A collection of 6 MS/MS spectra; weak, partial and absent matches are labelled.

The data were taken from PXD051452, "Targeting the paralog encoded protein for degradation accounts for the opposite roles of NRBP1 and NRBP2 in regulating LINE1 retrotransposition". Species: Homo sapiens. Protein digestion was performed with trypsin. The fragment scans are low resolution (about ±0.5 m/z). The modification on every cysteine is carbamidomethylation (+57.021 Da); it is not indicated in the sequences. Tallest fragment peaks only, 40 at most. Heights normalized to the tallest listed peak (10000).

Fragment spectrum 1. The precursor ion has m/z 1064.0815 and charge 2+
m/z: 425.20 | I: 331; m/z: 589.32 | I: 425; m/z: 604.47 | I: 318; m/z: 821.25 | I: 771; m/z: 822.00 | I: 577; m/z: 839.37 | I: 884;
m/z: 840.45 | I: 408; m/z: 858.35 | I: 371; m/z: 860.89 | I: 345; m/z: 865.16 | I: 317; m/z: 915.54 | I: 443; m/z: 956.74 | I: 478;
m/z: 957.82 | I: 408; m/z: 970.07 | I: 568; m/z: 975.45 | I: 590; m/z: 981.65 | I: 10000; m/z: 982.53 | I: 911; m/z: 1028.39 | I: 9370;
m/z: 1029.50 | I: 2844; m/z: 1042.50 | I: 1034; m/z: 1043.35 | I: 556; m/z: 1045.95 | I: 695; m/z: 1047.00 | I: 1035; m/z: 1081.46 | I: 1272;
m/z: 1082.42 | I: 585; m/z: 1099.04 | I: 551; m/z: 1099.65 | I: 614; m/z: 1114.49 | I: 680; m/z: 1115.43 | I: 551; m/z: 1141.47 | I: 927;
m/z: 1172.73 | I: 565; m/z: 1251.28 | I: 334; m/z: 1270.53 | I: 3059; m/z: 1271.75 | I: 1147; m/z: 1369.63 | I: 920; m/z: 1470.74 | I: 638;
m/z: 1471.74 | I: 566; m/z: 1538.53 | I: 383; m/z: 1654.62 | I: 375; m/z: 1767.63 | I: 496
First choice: unknown

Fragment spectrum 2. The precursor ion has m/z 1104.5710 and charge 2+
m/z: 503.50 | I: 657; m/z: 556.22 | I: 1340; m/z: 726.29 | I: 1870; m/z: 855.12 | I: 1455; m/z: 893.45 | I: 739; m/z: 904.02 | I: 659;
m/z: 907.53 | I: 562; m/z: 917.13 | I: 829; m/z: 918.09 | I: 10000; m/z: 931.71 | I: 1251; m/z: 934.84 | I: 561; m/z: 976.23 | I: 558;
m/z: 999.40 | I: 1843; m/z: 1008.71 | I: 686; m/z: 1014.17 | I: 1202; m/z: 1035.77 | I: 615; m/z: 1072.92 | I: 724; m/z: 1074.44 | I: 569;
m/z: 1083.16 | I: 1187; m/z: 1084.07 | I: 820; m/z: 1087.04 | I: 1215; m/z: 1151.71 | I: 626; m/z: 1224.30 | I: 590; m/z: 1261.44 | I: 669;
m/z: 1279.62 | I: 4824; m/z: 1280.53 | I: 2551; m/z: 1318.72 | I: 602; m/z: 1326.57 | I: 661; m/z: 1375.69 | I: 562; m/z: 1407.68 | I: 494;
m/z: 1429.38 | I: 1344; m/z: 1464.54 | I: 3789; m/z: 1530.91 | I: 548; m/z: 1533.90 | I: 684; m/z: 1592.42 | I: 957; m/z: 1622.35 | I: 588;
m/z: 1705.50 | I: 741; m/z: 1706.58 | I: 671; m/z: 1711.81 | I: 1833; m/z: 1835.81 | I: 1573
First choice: (+26.02)-ALYPSSVGQPFQGAYLEINK
Match probability: 0.85
Other contenders: nothing close
PTMs: an acetaldehyde adduct on the N-terminus
Peak identities:
m/z: 503.50 | I: 657 <n/a>; m/z: 556.22 | I: 1340 <n/a>; m/z: 726.29 | I: 1870 <b7-H2O>; m/z: 855.12 | I: 1455 <n/a>; m/z: 893.45 | I: 739 <n/a>; m/z: 904.02 | I: 659 <n/a>;
m/z: 907.53 | I: 562 <n/a>; m/z: 917.13 | I: 829 <n/a>; m/z: 918.09 | I: 10000 <y17++>; m/z: 931.71 | I: 1251 <n/a>; m/z: 934.84 | I: 561 <n/a>; m/z: 976.23 | I: 558 <n/a>;
m/z: 999.40 | I: 1843 <y18++>; m/z: 1008.71 | I: 686 <n/a>; m/z: 1014.17 | I: 1202 <n/a>; m/z: 1035.77 | I: 615 <n/a>; m/z: 1072.92 | I: 724 <n/a>; m/z: 1074.44 | I: 569 <n/a>;
m/z: 1083.16 | I: 1187 <n/a>; m/z: 1084.07 | I: 820 <n/a>; m/z: 1087.04 | I: 1215 <n/a>; m/z: 1151.71 | I: 626 <n/a>; m/z: 1224.30 | I: 590 <n/a>; m/z: 1261.44 | I: 669 <y11-H2O>;
m/z: 1279.62 | I: 4824 <y11>; m/z: 1280.53 | I: 2551 <y11 isotope>; m/z: 1318.72 | I: 602 <n/a>; m/z: 1326.57 | I: 661 <n/a>; m/z: 1375.69 | I: 562 <n/a>; m/z: 1407.68 | I: 494 <y12>;
m/z: 1429.38 | I: 1344 <b14>; m/z: 1464.54 | I: 3789 <y13>; m/z: 1530.91 | I: 548 <n/a>; m/z: 1533.90 | I: 684 <n/a>; m/z: 1592.42 | I: 957 <b15>; m/z: 1622.35 | I: 588 <n/a>;
m/z: 1705.50 | I: 741 <b16>; m/z: 1706.58 | I: 671 <b16 isotope>; m/z: 1711.81 | I: 1833 <n/a>; m/z: 1835.81 | I: 1573 <n/a>

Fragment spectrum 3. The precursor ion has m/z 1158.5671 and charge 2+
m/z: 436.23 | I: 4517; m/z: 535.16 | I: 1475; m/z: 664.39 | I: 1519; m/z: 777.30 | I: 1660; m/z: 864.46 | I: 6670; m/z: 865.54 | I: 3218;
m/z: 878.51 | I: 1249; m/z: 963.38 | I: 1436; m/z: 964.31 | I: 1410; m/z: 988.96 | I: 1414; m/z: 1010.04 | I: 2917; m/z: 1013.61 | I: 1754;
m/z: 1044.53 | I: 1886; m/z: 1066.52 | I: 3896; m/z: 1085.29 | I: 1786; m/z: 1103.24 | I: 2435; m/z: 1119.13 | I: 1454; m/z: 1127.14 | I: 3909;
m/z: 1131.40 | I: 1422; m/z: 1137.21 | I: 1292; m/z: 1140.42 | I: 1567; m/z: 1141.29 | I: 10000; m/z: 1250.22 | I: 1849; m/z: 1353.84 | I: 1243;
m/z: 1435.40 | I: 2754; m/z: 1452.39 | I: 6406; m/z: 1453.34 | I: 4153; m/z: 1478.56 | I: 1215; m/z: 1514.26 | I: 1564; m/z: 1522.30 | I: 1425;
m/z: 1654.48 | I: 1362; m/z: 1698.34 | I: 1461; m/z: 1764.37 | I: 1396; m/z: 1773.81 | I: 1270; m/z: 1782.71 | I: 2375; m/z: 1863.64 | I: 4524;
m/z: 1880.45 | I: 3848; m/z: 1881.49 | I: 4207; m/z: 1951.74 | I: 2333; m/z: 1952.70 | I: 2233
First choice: ALLFVMM(+31.99)DLTGEVSNGAVAM(+15.99)AK
Match probability: 0.25
Other contenders: ALLFVM(+31.99)MDLTGEVSNGAVAM(+15.99)AK [0.15]
These differ only in where the modification sits.
Peak identities for the leading candidate:
m/z: 436.23 | I: 4517 <y4>; m/z: 535.16 | I: 1475 <y5>; m/z: 664.39 | I: 1519 <n/a>; m/z: 777.30 | I: 1660 <y8>; m/z: 864.46 | I: 6670 <y9>; m/z: 865.54 | I: 3218 <y9 isotope>;
m/z: 878.51 | I: 1249 <n/a>; m/z: 963.38 | I: 1436 <y10>; m/z: 964.31 | I: 1410 <n/a>; m/z: 988.96 | I: 1414 <n/a>; m/z: 1010.04 | I: 2917 <y19++>; m/z: 1013.61 | I: 1754 <n/a>;
m/z: 1044.53 | I: 1886 <n/a>; m/z: 1066.52 | I: 3896 <b9 or y20++>; m/z: 1085.29 | I: 1786 <n/a>; m/z: 1103.24 | I: 2435 <n/a>; m/z: 1119.13 | I: 1454 <n/a>; m/z: 1127.14 | I: 3909 <n/a>;
m/z: 1131.40 | I: 1422 <y12-H2O>; m/z: 1137.21 | I: 1292 <n/a>; m/z: 1140.42 | I: 1567 <n/a>; m/z: 1141.29 | I: 10000 <n/a>; m/z: 1250.22 | I: 1849 <y13>; m/z: 1353.84 | I: 1243 <n/a>;
m/z: 1435.40 | I: 2754 <n/a>; m/z: 1452.39 | I: 6406 <b13>; m/z: 1453.34 | I: 4153 <b13 isotope>; m/z: 1478.56 | I: 1215 <y15>; m/z: 1514.26 | I: 1564 <n/a>; m/z: 1522.30 | I: 1425 <n/a>;
m/z: 1654.48 | I: 1362 <n/a>; m/z: 1698.34 | I: 1461 <n/a>; m/z: 1764.37 | I: 1396 <n/a>; m/z: 1773.81 | I: 1270 <n/a>; m/z: 1782.71 | I: 2375 <n/a>; m/z: 1863.64 | I: 4524 <n/a>;
m/z: 1880.45 | I: 3848 <n/a>; m/z: 1881.49 | I: 4207 <n/a>; m/z: 1951.74 | I: 2333 <b19>; m/z: 1952.70 | I: 2233 <b19 isotope>

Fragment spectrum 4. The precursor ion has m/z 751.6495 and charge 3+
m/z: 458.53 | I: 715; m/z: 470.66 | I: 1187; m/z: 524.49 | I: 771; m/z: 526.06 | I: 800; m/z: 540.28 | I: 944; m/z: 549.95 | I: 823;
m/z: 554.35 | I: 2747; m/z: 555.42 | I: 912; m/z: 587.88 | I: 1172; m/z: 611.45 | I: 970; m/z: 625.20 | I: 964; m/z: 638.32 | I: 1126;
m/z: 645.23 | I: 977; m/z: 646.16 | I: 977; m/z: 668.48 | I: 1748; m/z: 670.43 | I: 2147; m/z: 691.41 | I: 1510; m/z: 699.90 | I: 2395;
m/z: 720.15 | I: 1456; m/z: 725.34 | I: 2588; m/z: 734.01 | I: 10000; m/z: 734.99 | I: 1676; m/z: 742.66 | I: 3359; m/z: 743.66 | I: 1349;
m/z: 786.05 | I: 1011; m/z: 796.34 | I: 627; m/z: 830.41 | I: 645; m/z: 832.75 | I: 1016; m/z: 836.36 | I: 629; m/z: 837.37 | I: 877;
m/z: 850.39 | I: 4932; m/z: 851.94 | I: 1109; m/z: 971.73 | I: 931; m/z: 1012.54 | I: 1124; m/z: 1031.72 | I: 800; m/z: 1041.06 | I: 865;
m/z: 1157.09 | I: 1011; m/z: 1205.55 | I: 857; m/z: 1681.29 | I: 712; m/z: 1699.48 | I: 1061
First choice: M(+15.99)RE(+14.02)DYDSVEQDGDEPGPQR
Match probability: 0.15
Other contenders: M(+15.99)REDYDSVE(+14.02)QDGDEPGPQR [0.15]
These differ only in where the modification sits.
Peak identities for the leading candidate:
m/z: 458.53 | I: 715 <n/a>; m/z: 470.66 | I: 1187 <n/a>; m/z: 524.49 | I: 771 <n/a>; m/z: 526.06 | I: 800 <n/a>; m/z: 540.28 | I: 944 <n/a>; m/z: 549.95 | I: 823 <y10++>;
m/z: 554.35 | I: 2747 <y5>; m/z: 555.42 | I: 912 <y5 isotope>; m/z: 587.88 | I: 1172 <n/a>; m/z: 611.45 | I: 970 <n/a>; m/z: 625.20 | I: 964 <n/a>; m/z: 638.32 | I: 1126 <n/a>;
m/z: 645.23 | I: 977 <n/a>; m/z: 646.16 | I: 977 <n/a>; m/z: 668.48 | I: 1748 <n/a>; m/z: 670.43 | I: 2147 <n/a>; m/z: 691.41 | I: 1510 <n/a>; m/z: 699.90 | I: 2395 <b11++>;
m/z: 720.15 | I: 1456 <n/a>; m/z: 725.34 | I: 2588 <b5>; m/z: 734.01 | I: 10000 <n/a>; m/z: 734.99 | I: 1676 <n/a>; m/z: 742.66 | I: 3359 <n/a>; m/z: 743.66 | I: 1349 <n/a>;
m/z: 786.05 | I: 1011 <b13++>; m/z: 796.34 | I: 627 <n/a>; m/z: 830.41 | I: 645 <n/a>; m/z: 832.75 | I: 1016 <n/a>; m/z: 836.36 | I: 629 <n/a>; m/z: 837.37 | I: 877 <y8-H2O or y15-H2O++>;
m/z: 850.39 | I: 4932 <b14++>; m/z: 851.94 | I: 1109 <n/a>; m/z: 971.73 | I: 931 <n/a>; m/z: 1012.54 | I: 1124 <n/a>; m/z: 1031.72 | I: 800 <n/a>; m/z: 1041.06 | I: 865 <n/a>;
m/z: 1157.09 | I: 1011 <n/a>; m/z: 1205.55 | I: 857 <n/a>; m/z: 1681.29 | I: 712 <n/a>; m/z: 1699.48 | I: 1061 <b14>

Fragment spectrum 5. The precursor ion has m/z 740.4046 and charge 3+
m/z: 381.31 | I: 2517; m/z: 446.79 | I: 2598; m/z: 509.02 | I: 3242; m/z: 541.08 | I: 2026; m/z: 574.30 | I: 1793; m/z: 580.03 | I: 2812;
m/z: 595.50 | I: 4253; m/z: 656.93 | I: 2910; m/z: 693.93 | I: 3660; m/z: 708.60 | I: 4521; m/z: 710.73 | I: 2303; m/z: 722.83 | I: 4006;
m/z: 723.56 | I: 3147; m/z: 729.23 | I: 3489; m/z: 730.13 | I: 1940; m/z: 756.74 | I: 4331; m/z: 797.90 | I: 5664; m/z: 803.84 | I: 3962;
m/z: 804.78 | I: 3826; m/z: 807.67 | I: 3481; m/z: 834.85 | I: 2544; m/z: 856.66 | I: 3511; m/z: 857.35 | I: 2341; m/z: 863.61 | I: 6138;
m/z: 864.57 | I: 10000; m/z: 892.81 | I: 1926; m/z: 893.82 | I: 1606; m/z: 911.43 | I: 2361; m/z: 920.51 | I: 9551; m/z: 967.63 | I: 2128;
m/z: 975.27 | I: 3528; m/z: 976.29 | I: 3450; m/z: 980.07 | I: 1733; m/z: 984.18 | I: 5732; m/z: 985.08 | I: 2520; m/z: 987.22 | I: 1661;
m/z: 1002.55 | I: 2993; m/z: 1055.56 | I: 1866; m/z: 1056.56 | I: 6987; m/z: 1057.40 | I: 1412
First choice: (+26.02)-LLQIIERYPEETLSLM(+15.99)TK
Match probability: 0.35
Other contenders: nothing close
Peak identities:
m/z: 381.31 | I: 2517 <b3>; m/z: 446.79 | I: 2598 <b7++>; m/z: 509.02 | I: 3242 <n/a>; m/z: 541.08 | I: 2026 <n/a>; m/z: 574.30 | I: 1793 <n/a>; m/z: 580.03 | I: 2812 <n/a>;
m/z: 595.50 | I: 4253 <y5>; m/z: 656.93 | I: 2910 <n/a>; m/z: 693.93 | I: 3660 <n/a>; m/z: 708.60 | I: 4521 <y6>; m/z: 710.73 | I: 2303 <n/a>; m/z: 722.83 | I: 4006 <n/a>;
m/z: 723.56 | I: 3147 <n/a>; m/z: 729.23 | I: 3489 <n/a>; m/z: 730.13 | I: 1940 <n/a>; m/z: 756.74 | I: 4331 <b12++>; m/z: 797.90 | I: 5664 <n/a>; m/z: 803.84 | I: 3962 <n/a>;
m/z: 804.78 | I: 3826 <n/a>; m/z: 807.67 | I: 3481 <n/a>; m/z: 834.85 | I: 2544 <n/a>; m/z: 856.66 | I: 3511 <b14++>; m/z: 857.35 | I: 2341 <n/a>; m/z: 863.61 | I: 6138 <y14++>;
m/z: 864.57 | I: 10000 <n/a>; m/z: 892.81 | I: 1926 <b7>; m/z: 893.82 | I: 1606 <n/a>; m/z: 911.43 | I: 2361 <n/a>; m/z: 920.51 | I: 9551 <n/a>; m/z: 967.63 | I: 2128 <n/a>;
m/z: 975.27 | I: 3528 <n/a>; m/z: 976.29 | I: 3450 <n/a>; m/z: 980.07 | I: 1733 <n/a>; m/z: 984.18 | I: 5732 <y16++>; m/z: 985.08 | I: 2520 <n/a>; m/z: 987.22 | I: 1661 <n/a>;
m/z: 1002.55 | I: 2993 <n/a>; m/z: 1055.56 | I: 1866 <b8>; m/z: 1056.56 | I: 6987 <n/a>; m/z: 1057.40 | I: 1412 <n/a>

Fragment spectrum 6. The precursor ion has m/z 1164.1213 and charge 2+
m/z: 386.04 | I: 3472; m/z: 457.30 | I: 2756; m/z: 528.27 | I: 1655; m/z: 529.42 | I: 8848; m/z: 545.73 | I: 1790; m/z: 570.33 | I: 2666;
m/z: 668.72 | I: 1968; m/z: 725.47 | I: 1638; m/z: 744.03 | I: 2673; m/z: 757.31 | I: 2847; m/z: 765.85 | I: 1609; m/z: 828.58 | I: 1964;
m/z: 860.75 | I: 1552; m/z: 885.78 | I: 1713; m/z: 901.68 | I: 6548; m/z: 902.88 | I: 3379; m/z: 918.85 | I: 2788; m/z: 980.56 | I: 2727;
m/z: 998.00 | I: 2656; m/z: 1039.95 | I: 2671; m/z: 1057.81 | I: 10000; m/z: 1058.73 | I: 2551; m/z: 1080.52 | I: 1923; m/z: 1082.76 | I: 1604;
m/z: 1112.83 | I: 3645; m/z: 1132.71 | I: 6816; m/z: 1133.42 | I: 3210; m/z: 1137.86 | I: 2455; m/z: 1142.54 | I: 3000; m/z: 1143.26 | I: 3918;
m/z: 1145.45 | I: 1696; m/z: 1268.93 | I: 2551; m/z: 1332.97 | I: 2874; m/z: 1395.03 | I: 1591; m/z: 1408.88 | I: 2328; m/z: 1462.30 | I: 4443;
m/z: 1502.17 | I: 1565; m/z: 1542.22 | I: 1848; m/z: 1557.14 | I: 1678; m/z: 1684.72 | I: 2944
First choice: (+26.02)-VFLALVEEVEDRGTVVAQGGGR
Match probability: 0.40
Other contenders: nothing close
Peak identities:
m/z: 386.04 | I: 3472 <b3>; m/z: 457.30 | I: 2756 <b4>; m/z: 528.27 | I: 1655 <y6-NH3>; m/z: 529.42 | I: 8848 <y11++>; m/z: 545.73 | I: 1790 <n/a>; m/z: 570.33 | I: 2666 <b5>;
m/z: 668.72 | I: 1968 <n/a>; m/z: 725.47 | I: 1638 <y8-H2O>; m/z: 744.03 | I: 2673 <n/a>; m/z: 757.31 | I: 2847 <n/a>; m/z: 765.85 | I: 1609 <y15++>; m/z: 828.58 | I: 1964 <n/a>;
m/z: 860.75 | I: 1552 <n/a>; m/z: 885.78 | I: 1713 <n/a>; m/z: 901.68 | I: 6548 <y10>; m/z: 902.88 | I: 3379 <n/a>; m/z: 918.85 | I: 2788 <n/a>; m/z: 980.56 | I: 2727 <n/a>;
m/z: 998.00 | I: 2656 <n/a>; m/z: 1039.95 | I: 2671 <n/a>; m/z: 1057.81 | I: 10000 <y11>; m/z: 1058.73 | I: 2551 <y11 isotope>; m/z: 1080.52 | I: 1923 <n/a>; m/z: 1082.76 | I: 1604 <n/a>;
m/z: 1112.83 | I: 3645 <n/a>; m/z: 1132.71 | I: 6816 <n/a>; m/z: 1133.42 | I: 3210 <n/a>; m/z: 1137.86 | I: 2455 <n/a>; m/z: 1142.54 | I: 3000 <n/a>; m/z: 1143.26 | I: 3918 <n/a>;
m/z: 1145.45 | I: 1696 <n/a>; m/z: 1268.93 | I: 2551 <n/a>; m/z: 1332.97 | I: 2874 <n/a>; m/z: 1395.03 | I: 1591 <n/a>; m/z: 1408.88 | I: 2328 <b12-H2O>; m/z: 1462.30 | I: 4443 <n/a>;
m/z: 1502.17 | I: 1565 <n/a>; m/z: 1542.22 | I: 1848 <n/a>; m/z: 1557.14 | I: 1678 <n/a>; m/z: 1684.72 | I: 2944 <n/a>